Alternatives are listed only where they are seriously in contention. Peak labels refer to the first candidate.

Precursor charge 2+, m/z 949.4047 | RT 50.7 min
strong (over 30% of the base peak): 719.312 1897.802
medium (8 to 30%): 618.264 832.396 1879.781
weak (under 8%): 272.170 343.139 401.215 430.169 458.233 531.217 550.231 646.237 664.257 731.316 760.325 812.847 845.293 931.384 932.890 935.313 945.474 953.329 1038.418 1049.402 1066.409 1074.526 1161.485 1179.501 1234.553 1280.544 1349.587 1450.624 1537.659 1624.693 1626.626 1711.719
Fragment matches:
- 272.170: y2
- 401.215: y3
- 458.233: y4
- 618.264: y5
- 719.312: y6
- 832.396: y7
- 945.474: y8
- 1074.526: y9
- 1234.553: y10
- 1349.587: y11
- 1450.624: y12
- 1537.659: y13
- 1624.693: y14
- 812.847: y14^2
- 1711.719: y15
- 664.257: b6
- 953.329: b8
- 1066.409: b9
- 1179.501: b10
- 1280.544: b11
- 1626.626: b14
- 760.325: y13-H2O^2
- 343.139: b3-H2O
- 430.169: b4-H2O
- 531.217: b5-H2O
- 646.237: b6-H2O
- 935.313: b8-H2O
- 1161.485: b10-H2O
- 1038.418: a9
- 1897.802: p
Proposed peptides:
1. WSSSTDC[+57.0215]ELITC[+57.0215]GEPR [confident]
Elemental formula: C77H120N22O30S2
Theoretical neutral mass: 1896.7982 Da
Explained intensity: 92%
Order not fixed by the main ion series: P15-R16

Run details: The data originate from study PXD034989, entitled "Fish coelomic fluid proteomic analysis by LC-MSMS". The protein sample was treated with trypsin for digestion. Measurements were performed with timsTOF Pro as the instrument.